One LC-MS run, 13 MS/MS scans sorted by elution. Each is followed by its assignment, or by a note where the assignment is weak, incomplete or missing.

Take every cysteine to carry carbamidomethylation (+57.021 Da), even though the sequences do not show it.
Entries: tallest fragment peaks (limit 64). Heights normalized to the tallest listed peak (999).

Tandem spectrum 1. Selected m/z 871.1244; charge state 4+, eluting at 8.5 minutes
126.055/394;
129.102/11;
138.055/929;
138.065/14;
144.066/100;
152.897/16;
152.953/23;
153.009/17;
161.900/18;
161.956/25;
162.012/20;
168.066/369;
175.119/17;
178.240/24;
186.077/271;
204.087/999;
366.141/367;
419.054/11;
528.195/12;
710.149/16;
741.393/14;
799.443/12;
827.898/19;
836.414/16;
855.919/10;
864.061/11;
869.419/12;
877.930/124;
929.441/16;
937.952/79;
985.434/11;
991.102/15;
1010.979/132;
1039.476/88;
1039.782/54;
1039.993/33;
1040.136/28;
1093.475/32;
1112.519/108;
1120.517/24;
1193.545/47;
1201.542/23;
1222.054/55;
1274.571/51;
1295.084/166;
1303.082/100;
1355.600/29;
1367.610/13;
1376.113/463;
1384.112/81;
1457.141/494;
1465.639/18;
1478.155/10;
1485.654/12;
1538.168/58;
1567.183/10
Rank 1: no peptide assigned

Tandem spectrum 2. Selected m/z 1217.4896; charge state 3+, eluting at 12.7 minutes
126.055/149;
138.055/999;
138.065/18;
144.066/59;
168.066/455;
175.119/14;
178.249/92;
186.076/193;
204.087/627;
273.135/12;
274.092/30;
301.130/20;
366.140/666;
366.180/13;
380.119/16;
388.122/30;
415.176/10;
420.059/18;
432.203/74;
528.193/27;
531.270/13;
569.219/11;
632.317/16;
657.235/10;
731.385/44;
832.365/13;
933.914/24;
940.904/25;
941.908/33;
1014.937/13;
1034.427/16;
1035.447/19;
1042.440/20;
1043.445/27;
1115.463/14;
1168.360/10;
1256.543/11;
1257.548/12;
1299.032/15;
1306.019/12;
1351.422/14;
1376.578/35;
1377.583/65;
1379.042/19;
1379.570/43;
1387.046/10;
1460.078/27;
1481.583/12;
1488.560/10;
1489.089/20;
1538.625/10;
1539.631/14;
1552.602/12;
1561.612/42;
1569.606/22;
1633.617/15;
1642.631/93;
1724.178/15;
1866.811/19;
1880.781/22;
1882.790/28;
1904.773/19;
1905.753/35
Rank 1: no peptide assigned

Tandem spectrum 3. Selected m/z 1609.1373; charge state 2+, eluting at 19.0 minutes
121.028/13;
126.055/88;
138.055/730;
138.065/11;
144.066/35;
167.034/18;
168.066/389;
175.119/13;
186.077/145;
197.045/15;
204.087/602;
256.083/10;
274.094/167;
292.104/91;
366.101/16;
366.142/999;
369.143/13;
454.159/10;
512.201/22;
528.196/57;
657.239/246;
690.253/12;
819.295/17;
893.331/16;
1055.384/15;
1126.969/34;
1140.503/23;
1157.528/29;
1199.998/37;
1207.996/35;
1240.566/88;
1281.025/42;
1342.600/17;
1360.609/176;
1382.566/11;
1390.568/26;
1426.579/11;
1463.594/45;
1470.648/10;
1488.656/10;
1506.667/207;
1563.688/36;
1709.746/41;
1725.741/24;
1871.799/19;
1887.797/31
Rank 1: unassigned

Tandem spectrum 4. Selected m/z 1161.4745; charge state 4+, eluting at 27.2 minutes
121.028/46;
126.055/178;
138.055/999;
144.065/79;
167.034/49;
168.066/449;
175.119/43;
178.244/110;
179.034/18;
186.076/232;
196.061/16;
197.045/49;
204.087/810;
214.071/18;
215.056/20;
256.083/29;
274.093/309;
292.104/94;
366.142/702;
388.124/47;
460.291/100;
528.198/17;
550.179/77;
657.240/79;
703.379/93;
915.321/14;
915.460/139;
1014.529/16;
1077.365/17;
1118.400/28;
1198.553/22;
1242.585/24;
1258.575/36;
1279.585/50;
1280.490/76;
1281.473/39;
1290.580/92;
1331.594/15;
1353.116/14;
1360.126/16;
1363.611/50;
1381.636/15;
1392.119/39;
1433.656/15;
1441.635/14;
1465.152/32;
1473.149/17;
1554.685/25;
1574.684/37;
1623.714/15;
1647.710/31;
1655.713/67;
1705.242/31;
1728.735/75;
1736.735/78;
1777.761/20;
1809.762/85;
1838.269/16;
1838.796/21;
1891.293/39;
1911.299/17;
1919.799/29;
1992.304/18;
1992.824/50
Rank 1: no confident match

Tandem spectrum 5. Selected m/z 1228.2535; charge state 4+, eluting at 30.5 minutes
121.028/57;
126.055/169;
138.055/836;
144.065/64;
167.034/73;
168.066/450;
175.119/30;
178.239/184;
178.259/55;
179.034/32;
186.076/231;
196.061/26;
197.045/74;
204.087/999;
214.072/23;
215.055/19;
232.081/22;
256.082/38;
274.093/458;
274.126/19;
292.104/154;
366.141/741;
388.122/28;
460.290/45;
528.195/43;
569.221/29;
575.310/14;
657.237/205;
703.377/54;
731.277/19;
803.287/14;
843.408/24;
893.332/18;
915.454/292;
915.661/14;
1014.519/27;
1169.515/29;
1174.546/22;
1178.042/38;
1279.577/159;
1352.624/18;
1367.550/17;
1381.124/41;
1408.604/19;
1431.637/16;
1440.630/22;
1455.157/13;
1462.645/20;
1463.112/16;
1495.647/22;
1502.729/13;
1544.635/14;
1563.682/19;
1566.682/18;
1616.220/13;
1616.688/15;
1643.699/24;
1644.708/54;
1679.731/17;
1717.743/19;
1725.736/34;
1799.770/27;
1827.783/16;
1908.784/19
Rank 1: GLTFQQN(HexNAc5Hex5Fuc1NeuAc2)ASSM(ox)CVPDQDTAIR with an M+1 precursor (probable)
Labelled peaks:
138.06  oxonium HexNAc fragment
144.07  oxonium HexNAc fragment
168.07  oxonium HexNAc-2H2O
175.12  y1+
186.08  oxonium HexNAc-H2O
204.09  oxonium HexNAc
274.09  oxonium NeuAc-H2O
292.10  oxonium NeuAc
366.14  oxonium HexHexNAc
460.29  y4+
528.20  oxonium Hex2HexNAc
575.31  y5+
657.24  oxonium HexHexNAcNeuAc
703.38  y6+
843.41  b8-NH3+
915.45  y8+
1014.52  y9+
1174.55  y10+
1178.04  Y0++
1279.58  Y1++
1352.62  Y1+Fuc++
1381.12  Y2++
1408.60  y12+
1440.63  b13+
1495.65  y13+
1566.68  y14+

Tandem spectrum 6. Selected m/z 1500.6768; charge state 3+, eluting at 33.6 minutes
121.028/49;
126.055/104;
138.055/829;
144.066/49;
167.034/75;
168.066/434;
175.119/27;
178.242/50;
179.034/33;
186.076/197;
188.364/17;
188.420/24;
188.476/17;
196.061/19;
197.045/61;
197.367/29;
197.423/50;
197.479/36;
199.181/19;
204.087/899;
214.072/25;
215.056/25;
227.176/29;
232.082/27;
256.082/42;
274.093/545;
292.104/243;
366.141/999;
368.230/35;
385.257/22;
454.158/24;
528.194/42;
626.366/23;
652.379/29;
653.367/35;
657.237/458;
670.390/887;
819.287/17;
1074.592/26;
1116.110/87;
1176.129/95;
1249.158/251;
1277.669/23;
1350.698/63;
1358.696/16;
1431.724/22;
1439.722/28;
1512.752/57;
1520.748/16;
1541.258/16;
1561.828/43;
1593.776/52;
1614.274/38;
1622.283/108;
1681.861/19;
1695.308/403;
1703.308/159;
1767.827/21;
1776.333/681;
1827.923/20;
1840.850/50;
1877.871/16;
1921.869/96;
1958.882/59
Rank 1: IIVPLNNREN(HexNAc4Hex5Fuc1NeuAc2)ISDPTSPLR with an M+1 precursor (probable)
Labelled peaks:
138.06  oxonium HexNAc fragment
144.07  oxonium HexNAc fragment
168.07  oxonium HexNAc-2H2O
175.12  y1+
186.08  oxonium HexNAc-H2O
199.18  a2+
204.09  oxonium HexNAc
227.18  b2+
274.09  oxonium NeuAc-H2O
292.10  oxonium NeuAc
366.14  oxonium HexHexNAc
368.23  y3-NH3+
385.26  y3+
528.19  oxonium Hex2HexNAc
652.38  y6-H2O+
653.37  y6-NH3+
657.24  oxonium HexHexNAcNeuAc
670.39  y6+
1074.59  Y0++
1176.13  Y1++
1249.16  Y1+Fuc++
1277.67  Y2++
1350.70  Y2+Fuc++
1358.70  Y3++
1439.72  Y4++
1520.75  Y5++

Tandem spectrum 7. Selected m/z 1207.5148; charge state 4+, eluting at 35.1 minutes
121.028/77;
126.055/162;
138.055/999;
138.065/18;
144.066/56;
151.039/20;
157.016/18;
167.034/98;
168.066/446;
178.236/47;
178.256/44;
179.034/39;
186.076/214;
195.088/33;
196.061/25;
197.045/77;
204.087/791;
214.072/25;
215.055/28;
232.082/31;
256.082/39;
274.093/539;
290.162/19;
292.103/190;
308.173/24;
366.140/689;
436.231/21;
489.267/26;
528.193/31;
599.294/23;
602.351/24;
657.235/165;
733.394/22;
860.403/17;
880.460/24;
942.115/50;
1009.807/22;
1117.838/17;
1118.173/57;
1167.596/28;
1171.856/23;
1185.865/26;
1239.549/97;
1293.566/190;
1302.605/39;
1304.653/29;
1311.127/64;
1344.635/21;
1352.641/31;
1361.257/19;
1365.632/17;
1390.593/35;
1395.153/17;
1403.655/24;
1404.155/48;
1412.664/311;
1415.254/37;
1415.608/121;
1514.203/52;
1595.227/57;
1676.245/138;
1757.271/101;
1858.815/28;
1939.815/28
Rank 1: HGIQYFNN(HexNAc4Hex5NeuAc2)NTQHSSLFMLNEVK with an M+1 precursor (probable)
Labelled peaks:
138.06  oxonium HexNAc fragment
144.07  oxonium HexNAc fragment
168.07  oxonium HexNAc-2H2O
186.08  oxonium HexNAc-H2O
195.09  b2+
204.09  oxonium HexNAc
274.09  oxonium NeuAc-H2O
290.16  b3-H2O+
292.10  oxonium NeuAc
308.17  b3+
366.14  oxonium HexHexNAc
436.23  b4+
489.27  y4+
528.19  oxonium Hex2HexNAc
599.29  b5+
602.35  y5+
657.24  oxonium HexHexNAcNeuAc
733.39  y6+
860.40  b7+
880.46  y7+
942.12  Y1+++
1009.81  Y2+++
1117.84  Y4+++
1118.17  Y4+++ isotope
1171.86  Y5+++
1311.13  Y0++
1412.66  Y1++
1514.20  Y2++
1595.23  Y3++

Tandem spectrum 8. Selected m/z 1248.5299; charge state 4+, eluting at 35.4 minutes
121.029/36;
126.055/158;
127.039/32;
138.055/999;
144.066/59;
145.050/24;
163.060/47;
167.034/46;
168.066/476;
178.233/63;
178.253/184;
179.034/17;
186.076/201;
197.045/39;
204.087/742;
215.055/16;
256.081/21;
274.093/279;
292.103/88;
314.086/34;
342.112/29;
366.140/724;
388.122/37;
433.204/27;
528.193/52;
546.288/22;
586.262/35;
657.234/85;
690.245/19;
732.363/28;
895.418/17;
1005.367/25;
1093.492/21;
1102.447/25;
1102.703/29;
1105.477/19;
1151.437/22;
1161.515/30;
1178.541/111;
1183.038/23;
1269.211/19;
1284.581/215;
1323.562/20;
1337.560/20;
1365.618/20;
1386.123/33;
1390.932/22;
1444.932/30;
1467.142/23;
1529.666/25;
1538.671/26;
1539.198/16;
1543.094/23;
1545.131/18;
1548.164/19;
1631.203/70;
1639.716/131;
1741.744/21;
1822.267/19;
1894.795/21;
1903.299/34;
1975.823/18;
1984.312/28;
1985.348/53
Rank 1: QGFGNVATNTDGKN(HexNAc4Hex5NeuAc1)YCGLPGEYWLGNDK with an M+2 precursor (probable)
Labelled peaks:
138.06  oxonium HexNAc fragment
144.07  oxonium HexNAc fragment
168.07  oxonium HexNAc-2H2O
186.08  oxonium HexNAc-H2O
204.09  oxonium HexNAc
274.09  oxonium NeuAc-H2O
292.10  oxonium NeuAc
366.14  oxonium HexHexNAc
433.20  y4+
528.19  oxonium Hex2HexNAc
546.29  y5+
586.26  b6-NH3+
657.23  oxonium HexHexNAcNeuAc
732.36  y6+
895.42  y7+
1093.49  Y1+++
1105.48  b11+
1161.52  y10-NH3+
1178.54  y10+
1269.21  Y4+++
1639.72  Y1++
1903.30  Y4++

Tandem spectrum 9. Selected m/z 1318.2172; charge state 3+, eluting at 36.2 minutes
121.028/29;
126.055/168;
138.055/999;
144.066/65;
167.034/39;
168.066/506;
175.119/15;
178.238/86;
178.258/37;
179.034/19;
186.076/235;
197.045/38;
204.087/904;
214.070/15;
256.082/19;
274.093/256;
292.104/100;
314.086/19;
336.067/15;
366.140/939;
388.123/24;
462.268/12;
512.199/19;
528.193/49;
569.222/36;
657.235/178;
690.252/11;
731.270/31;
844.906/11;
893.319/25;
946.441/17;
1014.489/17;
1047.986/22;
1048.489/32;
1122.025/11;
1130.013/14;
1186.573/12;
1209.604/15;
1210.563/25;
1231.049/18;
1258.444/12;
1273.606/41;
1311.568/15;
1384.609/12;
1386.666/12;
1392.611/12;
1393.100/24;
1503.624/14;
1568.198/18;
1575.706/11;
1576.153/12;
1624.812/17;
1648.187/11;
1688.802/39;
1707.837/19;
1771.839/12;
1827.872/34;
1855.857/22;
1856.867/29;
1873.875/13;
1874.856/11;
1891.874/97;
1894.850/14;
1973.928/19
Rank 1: N(HexNAc5Hex5Fuc1NeuAc1)TSISTAYM(ox)ELSSLR with an M+1 precursor (probable)
Labelled peaks:
138.06  oxonium HexNAc fragment
144.07  oxonium HexNAc fragment
168.07  oxonium HexNAc-2H2O
175.12  y1+
186.08  oxonium HexNAc-H2O
204.09  oxonium HexNAc
274.09  oxonium NeuAc-H2O
292.10  oxonium NeuAc
366.14  oxonium HexHexNAc
462.27  y4+
512.20  oxonium HexHexNAcFuc
528.19  oxonium Hex2HexNAc
657.24  oxonium HexHexNAcNeuAc
844.91  Y0++
946.44  Y1++
1014.49  y8+
1047.99  Y2++
1048.49  Y2++ isotope
1186.57  y10+
1209.60  y11-CH4SO+
1273.61  y11+
1384.61  b13-NH3+
1386.67  y12+
1688.80  Y0+
1891.87  Y1+

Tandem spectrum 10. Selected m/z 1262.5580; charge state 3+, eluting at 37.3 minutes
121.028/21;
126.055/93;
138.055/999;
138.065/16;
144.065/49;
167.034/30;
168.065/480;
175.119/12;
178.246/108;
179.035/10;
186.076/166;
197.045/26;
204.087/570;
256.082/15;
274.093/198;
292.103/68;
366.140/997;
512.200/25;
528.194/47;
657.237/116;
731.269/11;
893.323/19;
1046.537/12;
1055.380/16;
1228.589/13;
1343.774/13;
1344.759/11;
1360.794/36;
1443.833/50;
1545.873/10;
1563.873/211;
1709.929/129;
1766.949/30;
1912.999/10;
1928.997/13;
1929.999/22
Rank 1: no reliable match

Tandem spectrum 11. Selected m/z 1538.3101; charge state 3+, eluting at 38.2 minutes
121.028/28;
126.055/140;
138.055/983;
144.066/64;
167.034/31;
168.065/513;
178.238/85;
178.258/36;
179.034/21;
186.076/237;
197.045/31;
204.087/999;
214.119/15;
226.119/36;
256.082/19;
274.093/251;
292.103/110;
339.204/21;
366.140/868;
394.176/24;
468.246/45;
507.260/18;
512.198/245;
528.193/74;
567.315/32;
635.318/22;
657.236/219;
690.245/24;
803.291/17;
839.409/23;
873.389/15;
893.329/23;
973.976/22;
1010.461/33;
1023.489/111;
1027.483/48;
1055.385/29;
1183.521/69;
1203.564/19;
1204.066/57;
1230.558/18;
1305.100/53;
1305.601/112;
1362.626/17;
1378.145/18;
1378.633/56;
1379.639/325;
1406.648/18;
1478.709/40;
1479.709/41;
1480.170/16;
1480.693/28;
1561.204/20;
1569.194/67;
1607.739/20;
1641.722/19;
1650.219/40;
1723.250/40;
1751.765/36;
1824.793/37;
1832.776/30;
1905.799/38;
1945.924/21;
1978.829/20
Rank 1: NVSCPQLEVPVCPSGFQLSCK plus an N-glycan near 2206 Da; its composition is open, taking the precursor as the M+1 isotope peak (probable)
Labelled peaks:
138.06  oxonium HexNAc fragment
144.07  oxonium HexNAc fragment
168.07  oxonium HexNAc-2H2O
186.08  oxonium HexNAc-H2O
204.09  oxonium HexNAc
214.12  b2+
226.12  int(PQ)
274.09  oxonium NeuAc-H2O
292.10  oxonium NeuAc
339.20  int(PQL)
366.14  oxonium HexHexNAc
394.18  y3+
468.25  int(PQLE)
507.26  y4+
512.20  oxonium HexHexNAcFuc
528.19  oxonium Hex2HexNAc
567.32  int(PQLEV)
635.32  y5+
657.24  oxonium HexHexNAcNeuAc
839.41  y7+
1010.46  b9-NH3+
1023.49  y9+
1027.48  b9+
1183.52  y10+
1203.56  Y0++
1305.10  Y1++
1305.60  Y1++ isotope
1362.63  y12-NH3+
1378.15  Y1+Fuc++
1379.64  y12+
1406.65  Y2++
1478.71  y13+
1479.71  y13+ isotope
1480.69  b13+
1607.74  y14+
1945.92  y17+

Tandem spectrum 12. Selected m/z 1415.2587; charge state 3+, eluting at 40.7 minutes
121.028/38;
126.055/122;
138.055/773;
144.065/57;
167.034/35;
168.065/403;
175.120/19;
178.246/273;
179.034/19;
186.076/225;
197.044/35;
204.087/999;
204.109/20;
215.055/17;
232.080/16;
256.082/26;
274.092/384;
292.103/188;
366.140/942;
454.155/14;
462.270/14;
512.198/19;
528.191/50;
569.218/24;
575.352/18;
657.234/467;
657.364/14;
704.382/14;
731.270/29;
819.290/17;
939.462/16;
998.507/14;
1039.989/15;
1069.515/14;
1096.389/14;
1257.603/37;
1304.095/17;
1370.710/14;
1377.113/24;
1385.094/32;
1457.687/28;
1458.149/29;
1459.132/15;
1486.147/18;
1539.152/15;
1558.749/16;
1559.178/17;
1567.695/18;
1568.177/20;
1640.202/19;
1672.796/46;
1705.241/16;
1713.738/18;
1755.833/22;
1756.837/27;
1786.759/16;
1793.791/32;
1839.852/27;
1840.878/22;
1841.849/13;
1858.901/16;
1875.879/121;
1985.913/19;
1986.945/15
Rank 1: NTSISTAYMELSSLR carrying about 2571 Da of N-glycan of unsettled composition (probable)
Labelled peaks:
138.06  oxonium HexNAc fragment
144.07  oxonium HexNAc fragment
168.07  oxonium HexNAc-2H2O
175.12  y1+
186.08  oxonium HexNAc-H2O
204.09  oxonium HexNAc
274.09  oxonium NeuAc-H2O
292.10  oxonium NeuAc
366.14  oxonium HexHexNAc
462.27  y4+
512.20  oxonium HexHexNAcFuc
528.19  oxonium Hex2HexNAc
575.35  y5+
657.23  oxonium HexHexNAcNeuAc
704.38  y6+
998.51  y8+
1039.99  Y2++
1069.52  y9+
1257.60  y11+
1370.71  y12+
1558.75  y14+
1672.80  Y0+
1875.88  Y1+

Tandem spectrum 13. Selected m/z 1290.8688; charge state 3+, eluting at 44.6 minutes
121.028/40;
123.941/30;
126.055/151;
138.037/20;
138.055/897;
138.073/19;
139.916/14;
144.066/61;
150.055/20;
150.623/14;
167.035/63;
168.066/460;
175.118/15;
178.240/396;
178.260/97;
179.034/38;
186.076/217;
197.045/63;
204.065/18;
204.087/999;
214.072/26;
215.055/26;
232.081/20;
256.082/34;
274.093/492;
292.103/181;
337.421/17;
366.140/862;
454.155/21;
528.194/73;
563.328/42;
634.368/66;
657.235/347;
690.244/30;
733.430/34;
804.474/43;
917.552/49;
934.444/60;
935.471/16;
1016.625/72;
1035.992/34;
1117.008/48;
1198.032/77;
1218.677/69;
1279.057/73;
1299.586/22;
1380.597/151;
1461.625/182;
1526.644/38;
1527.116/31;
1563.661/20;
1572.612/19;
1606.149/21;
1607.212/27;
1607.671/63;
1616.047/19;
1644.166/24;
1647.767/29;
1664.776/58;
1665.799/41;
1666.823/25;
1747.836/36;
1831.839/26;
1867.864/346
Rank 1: GCN(HexNAc4Hex5NeuAc2)DSDVLAVAGFALR with an M+1 precursor (probable)
Labelled peaks:
138.06  oxonium HexNAc fragment
144.07  oxonium HexNAc fragment
168.07  oxonium HexNAc-2H2O
175.12  y1+
186.08  oxonium HexNAc-H2O
204.09  oxonium HexNAc
274.09  oxonium NeuAc-H2O
292.10  oxonium NeuAc
366.14  oxonium HexHexNAc
528.19  oxonium Hex2HexNAc
563.33  y5+
634.37  y6+
657.24  oxonium HexHexNAcNeuAc
733.43  y7+
804.47  y8+
917.55  y9+
934.44  Y1++
1016.63  y10+
1035.99  Y2++
1117.01  Y3++
1198.03  Y4++
1218.68  y12+
1279.06  Y5++
1664.78  Y0+
1867.86  Y1+

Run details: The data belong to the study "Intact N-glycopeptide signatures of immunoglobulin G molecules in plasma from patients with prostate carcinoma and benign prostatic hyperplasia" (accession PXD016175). In terms of species, the sample is from Homo sapiens. Sample details: material: blood plasma, purified IgG; clinical group: benign prostatic hyperplasia; extract: HILIC N-glycopeptide enrichment. Digestion was done with trypsin. The peptide ions were fragmented by HCD; the mass spectrometer was Orbitrap Fusion Lumos.